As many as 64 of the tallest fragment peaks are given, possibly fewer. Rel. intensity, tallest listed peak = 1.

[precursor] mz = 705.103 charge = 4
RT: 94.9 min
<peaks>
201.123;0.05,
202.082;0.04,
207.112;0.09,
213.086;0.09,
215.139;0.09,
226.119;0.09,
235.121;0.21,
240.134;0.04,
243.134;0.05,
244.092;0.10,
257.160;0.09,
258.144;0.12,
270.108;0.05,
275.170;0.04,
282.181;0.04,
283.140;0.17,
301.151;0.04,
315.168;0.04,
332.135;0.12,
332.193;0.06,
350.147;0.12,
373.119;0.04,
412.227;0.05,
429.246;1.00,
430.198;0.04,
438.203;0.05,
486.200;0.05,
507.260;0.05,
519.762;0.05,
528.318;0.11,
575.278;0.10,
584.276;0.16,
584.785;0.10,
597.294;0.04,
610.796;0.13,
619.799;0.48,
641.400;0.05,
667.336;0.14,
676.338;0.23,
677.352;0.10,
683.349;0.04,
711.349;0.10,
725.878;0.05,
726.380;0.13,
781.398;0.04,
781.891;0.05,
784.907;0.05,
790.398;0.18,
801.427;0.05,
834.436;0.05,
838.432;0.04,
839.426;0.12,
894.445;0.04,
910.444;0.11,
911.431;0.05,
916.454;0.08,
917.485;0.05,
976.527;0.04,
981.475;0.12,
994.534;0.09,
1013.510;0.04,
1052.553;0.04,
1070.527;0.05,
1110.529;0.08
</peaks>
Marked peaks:
mz,ion
213.09,int(PD)
226.12,int(PAG)
235.12,b2
257.16,y2-H2O
258.14,y2-NH3
270.11,int(GPD)
275.17,y2
283.14,int(PGQ)
315.17,y3-NH3
332.14,b3-H2O
332.19,y3
350.15,b3
373.12,int(PDC[+57.0215])
412.23,y4-NH3
429.25,y4
486.20,int(PDC[+57.0215]L)
507.26,y9++
519.76,b11++
528.32,y5
575.28,b12-H2O++
584.28,b12++
610.80,b13-H2O++
619.80,b13++
641.40,y6
667.34,b14-H2O++
676.34,b14++
725.88,b15++
781.40,b16-H2O++
781.89,y15-NH3++
790.40,b16++
801.43,y7
916.45,y8
1013.51,y9
1070.53,y10
Peptide call: HPDPIGGGLGHEAIVEPAGPDC[+57.0215]LVPGQK
Confidence: 99%
Order not fixed by the main ion series: H1-P2, P4-H11, P17-A18, Q27-K28

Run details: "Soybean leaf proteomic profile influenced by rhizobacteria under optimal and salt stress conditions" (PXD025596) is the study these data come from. Species: Glycine max. The proteins were cleaved with trypsin. Source instrument: Q Exactive HF.